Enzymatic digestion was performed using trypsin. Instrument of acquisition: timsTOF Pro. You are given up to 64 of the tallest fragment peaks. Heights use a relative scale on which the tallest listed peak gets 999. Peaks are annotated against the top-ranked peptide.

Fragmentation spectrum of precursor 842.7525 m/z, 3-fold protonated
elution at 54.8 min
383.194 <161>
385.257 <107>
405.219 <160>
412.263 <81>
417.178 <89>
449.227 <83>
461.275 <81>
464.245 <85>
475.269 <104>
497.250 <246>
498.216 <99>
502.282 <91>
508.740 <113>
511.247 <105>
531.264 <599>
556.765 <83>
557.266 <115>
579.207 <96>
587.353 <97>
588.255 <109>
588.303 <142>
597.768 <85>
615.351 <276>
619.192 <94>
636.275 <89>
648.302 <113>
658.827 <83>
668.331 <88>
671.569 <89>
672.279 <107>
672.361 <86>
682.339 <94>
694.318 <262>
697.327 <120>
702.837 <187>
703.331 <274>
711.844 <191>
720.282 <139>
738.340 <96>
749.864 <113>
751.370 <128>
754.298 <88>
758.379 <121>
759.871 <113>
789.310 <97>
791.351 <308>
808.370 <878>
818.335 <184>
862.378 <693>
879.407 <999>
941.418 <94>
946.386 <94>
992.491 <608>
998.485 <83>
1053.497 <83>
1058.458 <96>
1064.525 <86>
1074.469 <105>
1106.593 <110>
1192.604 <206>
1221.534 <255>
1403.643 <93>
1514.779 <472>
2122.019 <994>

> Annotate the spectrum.
531.264 y4; 694.318 y5; 808.370 y6; 879.407 y7; 992.491 y8; 1192.604 y10; 2122.019 y19; 405.219 b3; 615.351 b5; 1074.469 b10; 1221.534 b11; 791.351 y6-17; 862.378 y7-17; 1403.643 b13-18; 587.353 a5; 383.194 PIGD internal; 461.275 FISL internal; 498.216 PIGDN(+0.98) internal

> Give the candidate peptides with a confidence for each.
IYQPIGDN(+0.98)GDFISLIANYNQNR [probable]

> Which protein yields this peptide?
TonB-dependent receptor (CCNA_00210, A0A0H3C4Q2), residues 233 to 254.

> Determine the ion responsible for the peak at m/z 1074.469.
Peak at m/z 1074.469, assigned b10: the first 10 residues (IYQPIGDNGD), charge 1+.

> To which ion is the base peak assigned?
The signal at m/z 879.407 is annotated y7: the last 7 residues (ANYNQNR), charge 1+.

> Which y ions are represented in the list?
y4, y5, y6, y7, y8, y10 and y19.